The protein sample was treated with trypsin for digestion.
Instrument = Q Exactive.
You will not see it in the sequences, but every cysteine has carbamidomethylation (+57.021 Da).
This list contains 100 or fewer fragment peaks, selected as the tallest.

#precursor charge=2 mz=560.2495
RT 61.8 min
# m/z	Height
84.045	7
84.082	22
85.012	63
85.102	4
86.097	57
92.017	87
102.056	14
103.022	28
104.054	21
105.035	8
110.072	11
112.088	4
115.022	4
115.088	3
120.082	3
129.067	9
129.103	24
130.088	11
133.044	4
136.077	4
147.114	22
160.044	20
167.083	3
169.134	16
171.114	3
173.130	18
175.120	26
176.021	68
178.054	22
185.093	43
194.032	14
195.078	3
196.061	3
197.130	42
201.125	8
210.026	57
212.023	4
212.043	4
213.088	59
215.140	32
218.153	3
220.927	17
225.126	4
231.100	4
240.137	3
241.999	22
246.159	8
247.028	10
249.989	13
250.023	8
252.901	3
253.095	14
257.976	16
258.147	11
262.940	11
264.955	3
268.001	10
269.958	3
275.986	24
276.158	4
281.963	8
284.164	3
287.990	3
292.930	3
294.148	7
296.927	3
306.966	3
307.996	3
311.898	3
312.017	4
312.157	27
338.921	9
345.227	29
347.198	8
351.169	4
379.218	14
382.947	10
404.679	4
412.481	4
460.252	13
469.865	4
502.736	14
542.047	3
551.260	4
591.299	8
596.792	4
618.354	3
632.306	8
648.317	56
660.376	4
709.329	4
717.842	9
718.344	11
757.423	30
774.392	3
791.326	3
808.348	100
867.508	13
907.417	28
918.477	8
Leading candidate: DPVCGMDVAR
Confidence in the match: 99%
Not ruled out: none
Modifications: only the fixed ones
Formula: C44H74N14O16S2
Theoretical neutral mass: 1118.4849 Da
Cleavages seen: 9 of 9
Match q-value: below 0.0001
Measured neutral mass: 1118.484 Da
Interpreted peaks: 175.120 [y1] | 246.159 [y2] | 345.227 [y3] | 460.252 [y4] | 591.299 [y5] | 648.317 [y6] | 808.348 [y7] | 404.679 [y7++] | 907.417 [y8] | 502.736 [y9++] | 213.088 [b2] | 312.157 [b3] | 791.326 [y7-NH3] | 195.078 [b2-H2O] | 294.148 [b3-H2O] | 185.093 [a2] | 284.164 [a3] | 104.054 [immonium M] | 112.088 [immonium R-NH3] | 133.044 [immonium C(cam)]